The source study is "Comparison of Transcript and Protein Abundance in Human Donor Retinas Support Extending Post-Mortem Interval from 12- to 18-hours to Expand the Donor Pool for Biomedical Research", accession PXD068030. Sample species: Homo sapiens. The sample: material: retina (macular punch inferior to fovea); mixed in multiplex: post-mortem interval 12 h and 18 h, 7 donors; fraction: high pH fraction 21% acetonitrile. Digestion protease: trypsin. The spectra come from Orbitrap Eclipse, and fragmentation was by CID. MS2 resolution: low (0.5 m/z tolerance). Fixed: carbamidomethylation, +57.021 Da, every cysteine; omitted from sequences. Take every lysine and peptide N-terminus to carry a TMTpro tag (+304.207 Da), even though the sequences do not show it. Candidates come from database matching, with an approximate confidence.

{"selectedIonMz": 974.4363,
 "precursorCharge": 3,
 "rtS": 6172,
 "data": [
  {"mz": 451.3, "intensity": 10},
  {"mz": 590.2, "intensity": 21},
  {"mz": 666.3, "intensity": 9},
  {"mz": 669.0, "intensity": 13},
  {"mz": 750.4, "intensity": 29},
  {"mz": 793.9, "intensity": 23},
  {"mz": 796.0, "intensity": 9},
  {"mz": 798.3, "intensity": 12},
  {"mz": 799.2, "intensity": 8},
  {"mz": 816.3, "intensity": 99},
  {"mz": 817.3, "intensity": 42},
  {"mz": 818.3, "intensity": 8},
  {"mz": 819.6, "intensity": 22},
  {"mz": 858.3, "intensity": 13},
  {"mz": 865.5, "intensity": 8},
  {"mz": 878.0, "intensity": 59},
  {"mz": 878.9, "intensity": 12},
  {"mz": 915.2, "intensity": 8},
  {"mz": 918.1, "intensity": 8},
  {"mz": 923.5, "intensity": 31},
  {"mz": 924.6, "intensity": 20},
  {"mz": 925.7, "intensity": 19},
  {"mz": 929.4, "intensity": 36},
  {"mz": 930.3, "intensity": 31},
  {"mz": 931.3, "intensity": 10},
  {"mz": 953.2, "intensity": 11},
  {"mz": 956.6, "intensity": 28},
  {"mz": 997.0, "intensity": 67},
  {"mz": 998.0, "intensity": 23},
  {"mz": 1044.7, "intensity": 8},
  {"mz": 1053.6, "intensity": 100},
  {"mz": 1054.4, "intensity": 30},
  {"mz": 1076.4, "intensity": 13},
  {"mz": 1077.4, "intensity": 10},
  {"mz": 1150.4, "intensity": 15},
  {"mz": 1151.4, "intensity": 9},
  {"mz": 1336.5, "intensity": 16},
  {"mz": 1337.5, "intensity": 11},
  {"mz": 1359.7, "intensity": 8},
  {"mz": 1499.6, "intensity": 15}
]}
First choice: VDSDDQWGEYSCVFLPEPMGTAN [90%]
Elemental formula: C121[13C]7H186N28[15N]2O44S2
Explained intensity: 60%
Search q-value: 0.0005
Protein: Basigin (BSG, P35613)
Precursor neutral mass: 2920.287 Da
Termini: one end was not made by the enzyme
Order not shown by the fragments: V1-W7, G8-E9, C12-V13, P16-E17, P18-T21, A22-N23
Labelled peaks: 590.2 = y6+, 750.4 = b10++, 793.9 = b11++, 798.3 = y8-H2O+, 816.3 = y8+, 817.3 = y8+ isotope, 923.5 = b13++, 929.4 = y9+, 997.0 = b14++, 1053.6 = b15++, 1076.4 = y10+, 1077.4 = y10+ isotope, 1150.4 = b7+, 1151.4 = b7+ isotope, 1336.5 = b9+, 1337.5 = b9+ isotope, 1359.7 = b21++, 1499.6 = b10+